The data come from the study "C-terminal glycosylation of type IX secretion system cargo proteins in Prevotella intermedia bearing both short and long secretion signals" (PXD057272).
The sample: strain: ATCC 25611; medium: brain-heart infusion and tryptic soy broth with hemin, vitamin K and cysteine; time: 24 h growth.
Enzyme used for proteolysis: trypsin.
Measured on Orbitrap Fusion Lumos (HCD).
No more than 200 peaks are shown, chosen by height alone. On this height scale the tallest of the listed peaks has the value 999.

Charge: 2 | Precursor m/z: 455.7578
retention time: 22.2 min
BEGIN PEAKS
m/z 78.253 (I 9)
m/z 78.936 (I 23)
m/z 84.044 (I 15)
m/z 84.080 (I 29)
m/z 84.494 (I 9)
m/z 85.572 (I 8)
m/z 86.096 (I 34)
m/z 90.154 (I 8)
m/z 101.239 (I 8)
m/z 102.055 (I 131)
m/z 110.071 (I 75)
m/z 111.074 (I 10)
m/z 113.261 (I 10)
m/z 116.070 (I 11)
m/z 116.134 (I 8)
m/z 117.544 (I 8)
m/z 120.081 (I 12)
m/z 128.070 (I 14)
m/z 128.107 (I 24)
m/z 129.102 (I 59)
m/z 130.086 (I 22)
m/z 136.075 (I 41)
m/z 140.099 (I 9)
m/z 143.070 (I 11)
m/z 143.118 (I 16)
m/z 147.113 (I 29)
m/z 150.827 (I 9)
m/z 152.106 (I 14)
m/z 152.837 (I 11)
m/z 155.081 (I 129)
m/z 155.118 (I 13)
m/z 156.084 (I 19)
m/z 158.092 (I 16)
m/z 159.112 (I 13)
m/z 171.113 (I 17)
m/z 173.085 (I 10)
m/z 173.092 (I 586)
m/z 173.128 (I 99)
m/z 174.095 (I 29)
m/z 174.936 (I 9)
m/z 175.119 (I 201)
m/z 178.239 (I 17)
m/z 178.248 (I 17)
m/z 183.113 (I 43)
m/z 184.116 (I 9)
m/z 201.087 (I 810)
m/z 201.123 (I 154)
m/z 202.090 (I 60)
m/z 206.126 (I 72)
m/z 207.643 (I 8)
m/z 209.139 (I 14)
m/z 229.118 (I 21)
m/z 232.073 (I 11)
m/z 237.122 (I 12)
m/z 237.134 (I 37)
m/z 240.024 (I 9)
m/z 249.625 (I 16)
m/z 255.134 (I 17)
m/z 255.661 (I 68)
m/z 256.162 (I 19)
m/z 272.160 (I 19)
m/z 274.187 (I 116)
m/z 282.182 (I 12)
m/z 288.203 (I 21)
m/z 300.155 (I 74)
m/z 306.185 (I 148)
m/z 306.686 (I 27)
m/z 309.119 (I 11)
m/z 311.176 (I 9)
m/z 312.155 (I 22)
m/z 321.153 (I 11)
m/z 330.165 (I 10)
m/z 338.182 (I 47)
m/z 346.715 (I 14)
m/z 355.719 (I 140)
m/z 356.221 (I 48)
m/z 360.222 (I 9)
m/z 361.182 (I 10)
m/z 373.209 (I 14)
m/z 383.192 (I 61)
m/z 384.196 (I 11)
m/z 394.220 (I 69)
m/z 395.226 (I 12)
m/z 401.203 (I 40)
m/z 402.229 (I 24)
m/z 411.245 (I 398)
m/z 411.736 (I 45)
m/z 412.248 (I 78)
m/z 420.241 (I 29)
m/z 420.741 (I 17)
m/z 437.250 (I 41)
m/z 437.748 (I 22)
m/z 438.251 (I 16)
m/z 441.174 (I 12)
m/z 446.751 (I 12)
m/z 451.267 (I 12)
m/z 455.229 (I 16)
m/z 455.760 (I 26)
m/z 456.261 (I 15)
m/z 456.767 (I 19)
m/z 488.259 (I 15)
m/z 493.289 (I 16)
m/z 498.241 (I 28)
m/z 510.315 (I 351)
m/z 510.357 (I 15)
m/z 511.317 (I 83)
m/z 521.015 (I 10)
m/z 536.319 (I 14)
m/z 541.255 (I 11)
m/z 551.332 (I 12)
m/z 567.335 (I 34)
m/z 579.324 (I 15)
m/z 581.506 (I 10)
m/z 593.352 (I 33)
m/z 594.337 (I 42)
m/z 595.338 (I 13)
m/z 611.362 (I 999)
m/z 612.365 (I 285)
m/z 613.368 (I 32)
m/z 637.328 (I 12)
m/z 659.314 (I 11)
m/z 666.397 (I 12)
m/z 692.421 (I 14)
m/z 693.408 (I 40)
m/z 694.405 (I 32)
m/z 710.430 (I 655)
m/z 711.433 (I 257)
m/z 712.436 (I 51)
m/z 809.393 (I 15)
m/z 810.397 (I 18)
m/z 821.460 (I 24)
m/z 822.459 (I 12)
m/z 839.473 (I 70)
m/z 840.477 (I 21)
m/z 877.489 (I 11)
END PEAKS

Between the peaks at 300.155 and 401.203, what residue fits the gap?
A residue mass of 101.048, that of threonine (T), matches the observed gap of 101.048.

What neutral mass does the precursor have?
Taking the proton mass 1.00728 off the m/z and then multiplying by 2 gives 909.501 Da.

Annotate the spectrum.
{"175.119": "y1", "274.187": "y2", "411.245": "y3", "510.315": "y4", "255.661": "y4^2+", "611.362": "y5", "306.185": "y5^2+", "710.430": "y6", "355.719": "y6^2+", "839.473": "y7", "420.241": "y7^2+", "201.087": "b2", "300.155": "b3", "401.203": "b4", "637.328": "b6", "158.092": "y1-17", "394.220": "y3-17", "493.289": "y4-17", "593.352": "y5-18", "594.337": "y5-17", "692.421": "y6-18", "693.408": "y6-17", "346.715": "y6-18^2+", "821.460": "y7-18", "383.192": "b4-18", "173.092": "a2", "272.160": "a3", "373.209": "a4", "446.751": "parent-18^2+", "455.760": "parent^2+", "173.128": "internal VT-28", "183.113": "internal VT-18", "201.123": "internal VT", "209.139": "internal VH-28", "229.118": "internal EV", "237.134": "internal VH", "312.155": "internal EVT-18", "330.165": "internal EVT", "338.182": "internal TVH", "437.250": "internal VTVH", "84.044": "imm. E-18", "102.055": "imm. E", "110.071": "imm. H", "111.074": "imm. H 13C", "174.095": "a2 13C", "184.116": "internal VT-18 13C", "202.090": "b2 13C", "256.162": "y4^2+ 13C", "306.686": "y5^2+ 13C", "356.221": "y6^2+ 13C", "384.196": "b4-18 13C", "395.226": "y3-17 13C", "412.248": "y3 13C", "420.741": "y7^2+ 13C", "438.251": "internal VTVH 13C", "456.261": "parent^2+ 13C", "511.317": "y4 13C", "595.338": "y5-17 13C", "612.365": "y5 13C", "613.368": "y5 13C2", "694.405": "y6-17 13C", "711.433": "y6 13C", "712.436": "y6 13C2", "822.459": "y7-18 13C", "840.477": "y7 13C"}

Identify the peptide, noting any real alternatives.
AEVTVHVR
Posterior probability: 99%

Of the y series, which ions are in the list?
y1, y2, y3, y4, y5, y6 and y7.